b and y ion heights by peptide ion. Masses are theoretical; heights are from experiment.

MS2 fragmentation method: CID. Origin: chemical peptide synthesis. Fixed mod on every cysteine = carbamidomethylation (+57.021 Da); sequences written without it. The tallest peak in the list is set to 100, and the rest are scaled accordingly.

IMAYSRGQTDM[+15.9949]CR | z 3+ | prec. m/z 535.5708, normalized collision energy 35
175.119	1	y1
245.132	10	b2
299.110	1	y4(2+)
316.169	3	b3
335.150	1	y2
349.633	1	y5(2+)
390.197	1	b7(2+)
413.663	1	y6(2+)
442.173	1	y7(2+)
454.226	1	b8(2+)
479.232	2	b4
482.185	1	y3
504.750	1	b9(2+)
520.224	1	y8(2+)
562.264	1	b10(2+)
563.740	4	y9(2+)
566.264	1	b5
597.212	1	y4
635.781	1	b11(2+)
645.272	13	y10(2+)
680.790	100	y11(2+)
698.260	1	y5
722.365	1	b6
746.310	14	y12(2+)
779.387	1	b7
826.318	1	y6
907.445	1	b8
1039.441	1	y8

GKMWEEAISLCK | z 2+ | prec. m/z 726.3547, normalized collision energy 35
307.143	29	y2
317.164	13	b3
346.194	1	y6(2+)
381.168	1	b6(2+)
420.228	23	y3
473.229	2	b8(2+)
475.237	4	y8(2+)
503.243	17	b4
507.260	100	y4
568.276	4	y9(2+)
573.287	3	b10(2+)
620.344	36	y5
632.286	25	b5
633.797	16	y10(2+)
653.302	7	b11(2+)
691.381	49	y6
697.844	65	y11(2+)
761.329	17	b6
820.423	58	y7
832.366	19	b7
945.450	91	b8
949.466	74	y8
1032.482	24	b9
1135.545	92	y9
1145.566	36	b10
1266.586	80	y10
1305.597	25	b11

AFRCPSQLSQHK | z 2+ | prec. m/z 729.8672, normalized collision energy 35
219.113	1	b2
284.172	12	y2
360.168	1	b6(2+)
375.214	13	b3
412.230	2	y3
414.222	1	y7(2+)
424.198	1	b7(2+)
480.740	4	b8(2+)
499.262	19	y4
524.256	5	b9(2+)
535.245	11	b4
542.764	2	y9(2+)
588.285	7	b10(2+)
612.346	15	y5
620.814	10	y10(2+)
632.297	5	b5
656.814	77	b11(2+)
694.349	8	y11(2+)
719.329	8	b6
740.405	1	y6
827.437	3	y7
847.388	18	b7
924.490	20	y8
960.472	39	b8
1047.504	23	b9
1084.520	13	y9
1175.563	100	b10
1240.621	1	y10
1312.621	16	b11

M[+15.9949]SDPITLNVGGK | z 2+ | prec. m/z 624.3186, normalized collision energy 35
204.134	1	y2
235.075	18	b2
261.156	7	y3
294.179	1	y6(2+)
350.102	25	b3
360.224	4	y4
401.245	1	y8(2+)
447.154	2	b4
449.771	8	y9(2+)
474.267	18	y5
507.285	4	y10(2+)
550.801	1	y11(2+)
560.238	17	b5
587.351	13	y6
661.286	7	b6
688.399	34	y7
774.370	13	b7
801.483	3	y8
888.413	3	b8
898.536	100	y9
987.482	9	b9
1013.563	17	y10
1044.503	2	b10
1100.595	3	y11
1101.525	2	b11

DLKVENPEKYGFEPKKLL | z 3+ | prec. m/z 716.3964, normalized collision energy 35
229.118	3	b2
245.186	5	y2
251.192	1	y4(2+)
293.166	1	b5(2+)
299.718	1	y5(2+)
350.187	1	b6(2+)
357.213	5	b3
364.239	1	y6(2+)
373.281	9	y3
437.773	1	y7(2+)
456.282	18	b4
463.235	1	b8(2+)
466.284	3	y8(2+)
501.376	1	y4
527.282	2	b9(2+)
547.816	9	y9(2+)
585.324	24	b5
598.429	31	y5
608.814	5	b10(2+)
611.863	6	y10(2+)
637.325	6	b11(2+)
676.385	2	y11(2+)
699.367	14	b6
724.911	9	y12(2+)
727.471	3	y6
775.380	14	b13(2+)
796.420	1	b7
823.907	2	b14(2+)
846.454	48	y14(2+)
874.540	5	y7
887.954	19	b15(2+)
895.988	100	y15(2+)
925.463	12	b8
931.561	16	y8
952.002	38	b16(2+)
960.035	33	y16(2+)
1008.544	8	b17(2+)
1016.578	1	y17(2+)
1053.557	7	b9
1094.625	17	y9
1216.621	1	b10
1222.719	3	y10
1273.642	1	b11
1351.762	1	y11
1420.711	1	b12
1448.815	1	y12
1549.753	4	b13
1562.858	1	y13

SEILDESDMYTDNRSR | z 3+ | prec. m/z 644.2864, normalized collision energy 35
217.082	12	b2
266.651	1	y4(2+)
324.165	1	y5(2+)
330.166	14	b3
374.688	1	y6(2+)
443.250	8	b4
456.220	1	y7(2+)
521.740	1	y8(2+)
532.295	1	y4
558.277	3	b5
579.254	4	y9(2+)
622.770	7	y10(2+)
687.291	15	y11(2+)
687.320	15	b6
744.805	62	y12(2+)
774.352	1	b7
801.347	88	y13(2+)
835.354	1	b14(2+)
857.889	100	y14(2+)
878.870	1	b15(2+)
889.379	1	b8
911.433	1	y7
922.410	1	y15(2+)
1020.419	1	b9
1183.482	1	b10
1399.557	1	b12

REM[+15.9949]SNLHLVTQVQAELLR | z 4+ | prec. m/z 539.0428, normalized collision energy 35
175.119	4	y1
201.147	5	y3(2+)
217.097	1	b3(2+)
265.668	1	y4(2+)
286.151	1	b2
288.203	7	y2
295.473	5	b7(3+)
301.187	7	y5(2+)
333.168	6	b8(3+)
365.216	9	y6(2+)
366.190	3	b9(3+)
374.176	3	b6(2+)
401.287	8	y3
414.751	11	y7(2+)
433.186	4	b3
442.559	12	b11(3+)
442.706	12	b7(2+)
475.582	54	b12(3+)
499.248	7	b8(2+)
518.268	30	b13(3+)
520.218	2	b4
529.304	4	y9(2+)
530.330	66	y4
541.947	1	b14(3+)
545.318	1	y14(3+)
548.782	9	b9(2+)
574.328	2	y15(3+)
578.838	3	y10(2+)
599.306	5	b10(2+)
601.367	47	y5
622.656	7	b16(3+)
623.340	7	y16(3+)
634.261	3	b5
635.380	2	y11(2+)
660.351	6	b17(3+)
663.335	100	b11(2+)
666.354	4	y17(3+)
712.869	41	b12(2+)
729.425	21	y6
747.345	1	b6
760.451	6	y13(2+)
776.899	16	b13(2+)
812.417	3	b14(2+)
817.473	1	y14(2+)
828.494	3	y7
876.939	4	b15(2+)
884.404	1	b7
933.481	1	b16(2+)
934.507	1	y16(2+)
956.552	1	y8
997.488	1	b8
1057.600	1	y9
1156.668	1	y10
1197.604	1	b10

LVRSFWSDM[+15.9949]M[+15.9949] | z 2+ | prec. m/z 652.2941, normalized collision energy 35
213.160	2	b2
302.184	1	b5(2+)
313.089	19	y2
369.261	21	b3
395.224	2	b6(2+)
428.116	15	y3
456.293	6	b4
496.253	1	b8(2+)
515.148	52	y4
546.218	4	y8(2+)
569.771	12	b9(2+)
603.361	41	b5
701.227	31	y5
789.441	100	b6
848.295	5	y6
876.473	26	b7
935.327	24	y7
991.500	28	b8
1091.428	14	y8
1138.535	28	b9
1190.497	1	y9

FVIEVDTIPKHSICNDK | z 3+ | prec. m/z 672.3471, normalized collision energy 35
247.144	8	b2
262.140	1	y2
325.152	1	y5(2+)
360.228	2	b3
376.183	2	y3
437.198	2	y7(2+)
489.271	3	b4
536.213	1	y4
549.772	9	y9(2+)
588.339	3	b5
606.314	5	y10(2+)
640.356	11	b11(2+)
649.297	3	y5
656.838	9	y11(2+)
703.366	2	b6
714.351	6	y12(2+)
736.329	2	y6
740.414	1	b13(2+)
763.885	16	y13(2+)
804.414	1	b7
828.406	20	y14(2+)
873.388	3	y7
877.451	3	b15(2+)
884.949	100	y15(2+)
917.498	1	b8
934.964	4	b16(2+)
1001.483	1	y8
1014.551	1	b9
1098.536	1	y9
1142.646	1	b10
1211.620	1	y10
1312.668	1	y11

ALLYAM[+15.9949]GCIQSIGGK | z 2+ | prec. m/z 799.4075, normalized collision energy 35
261.156	24	y3
298.213	10	b3
374.240	10	y4
461.272	38	y5
461.276	38	b4
532.313	9	b5
533.755	6	y10(2+)
569.273	7	y11(2+)
589.330	21	y6
650.805	72	y12(2+)
679.348	25	b6
702.414	10	y7
707.347	69	y13(2+)
736.370	7	b7
763.889	2	y14(2+)
862.445	14	y8
896.400	7	b8
919.467	63	y9
1009.485	19	b9
1066.502	52	y10
1137.539	100	y11
1137.543	100	b10
1224.575	9	b11
1300.602	28	y12
1337.659	41	b12
1394.681	8	b13
1413.687	2	y13
1451.702	3	b14